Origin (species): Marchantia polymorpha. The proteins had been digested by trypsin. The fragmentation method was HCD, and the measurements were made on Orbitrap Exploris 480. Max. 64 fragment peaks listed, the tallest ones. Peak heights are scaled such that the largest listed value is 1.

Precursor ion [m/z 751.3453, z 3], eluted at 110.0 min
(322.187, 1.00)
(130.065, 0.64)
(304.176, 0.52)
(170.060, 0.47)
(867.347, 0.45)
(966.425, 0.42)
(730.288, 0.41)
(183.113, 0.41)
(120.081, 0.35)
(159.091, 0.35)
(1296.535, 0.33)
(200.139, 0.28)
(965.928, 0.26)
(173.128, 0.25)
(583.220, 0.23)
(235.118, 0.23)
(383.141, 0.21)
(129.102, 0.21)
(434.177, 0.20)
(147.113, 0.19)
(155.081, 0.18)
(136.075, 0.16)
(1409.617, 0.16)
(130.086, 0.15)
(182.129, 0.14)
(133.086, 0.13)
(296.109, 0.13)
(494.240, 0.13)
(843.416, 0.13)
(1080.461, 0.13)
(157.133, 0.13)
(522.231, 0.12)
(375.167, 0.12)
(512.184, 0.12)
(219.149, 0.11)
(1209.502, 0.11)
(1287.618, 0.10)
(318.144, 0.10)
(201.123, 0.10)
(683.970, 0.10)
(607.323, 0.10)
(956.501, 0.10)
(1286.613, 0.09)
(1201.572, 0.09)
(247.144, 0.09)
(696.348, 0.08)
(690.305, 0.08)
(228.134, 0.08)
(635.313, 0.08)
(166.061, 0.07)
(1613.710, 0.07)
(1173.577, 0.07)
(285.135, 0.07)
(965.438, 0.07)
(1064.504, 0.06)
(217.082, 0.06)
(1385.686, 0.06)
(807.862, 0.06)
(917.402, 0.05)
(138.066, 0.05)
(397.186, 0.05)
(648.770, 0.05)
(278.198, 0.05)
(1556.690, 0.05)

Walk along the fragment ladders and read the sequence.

Converting the precursor at m/z 751.3453 (3+) to neutral mass gives 2251.014 Da.

The y series is read from the C-terminus and starts from water plus a proton (19.018):
y1 147.113: +128.095 = K
y2 296.109: +148.996 = C(+45.99)
y3 383.141: +87.032 = S
y4 512.184: +129.043 = E
y5 583.220: +71.036 = A
y6 730.288: +147.068 = F
y7 867.347: +137.059 = H
y8 966.425: +99.078 = V
y9 1080.461: +114.036 = N
y10 1209.502: +129.041 = E
y11 1296.535: +87.033 = S
y12 1409.617: +113.082 = L/I
y13 1556.690: +147.073 = F
y14 1613.710: +57.020 = G
MH+ - last y ion: 638.31 = residues left unassigned

b ions in order from the N-terminus, measured from a proton (1.007):
b(n) 322.187: +321.180 = residues left unassigned
b(n) 696.348: +374.161 = residues left unassigned
b(n) 843.416: +147.068 = F
b(n) 956.501: +113.085 = L/I
b(n) 1286.613: +330.112 = residues left unassigned
b(n) 1385.686: +99.073 = V

Given the precursor mass, the b ion at 322.187 and the y ion at 1613.710 break bonds that are 317.13 apart: a gap consistent with M + W

These singly charged ions give only part of the sequence: [321.180 Da][317.13 Da]GFLSENVHFAESC(+45.99)K. L stands for leucine or isoleucine, which have the same mass.

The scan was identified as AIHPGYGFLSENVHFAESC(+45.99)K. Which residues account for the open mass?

AIH weighs 321.180, for the gap of 321.180.
PGY weighs 317.138, for the gap of 317.13.
Its calculated mass is 2251.019 Da, and the precursor gives 2251.014.

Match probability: 99%
Annotated peaks: 147.113 (y1+), 296.109 (y2+), 383.141 (y3+), 512.184 (y4+), 583.220 (y5+), 730.288 (y6+), 867.347 (y7+), 434.177 (y7++), 966.425 (y8+), 1080.461 (y9+), 1209.502 (y10+), 1296.535 (y11+), 648.770 (y11++), 1409.617 (y12+), 1556.690 (y13+), 1613.710 (y14+), 917.402 (y16++), 965.928 (y17++), 322.187 (b3+), 696.348 (b7+), 843.416 (b8+), 956.501 (b9+), 1286.613 (b12+), 1385.686 (b13+), 129.102 (y1-H2O+), 130.086 (y1-NH3+), 304.176 (b3-H2O+), 157.133 (a2+), 155.081 (int. PG), 173.128 (int. LS-CO), 183.113 (int. LS-H2O), 201.123 (int. LS), 217.082 (int. SE), 235.118 (int. HP), 285.135 (int. HF), 318.144 (int. PGY), 375.167 (int. PGYG), 522.231 (int. PGYGF), 120.081 (immonium F), 136.075 (immonium Y), 1287.618 (b12+ 13C)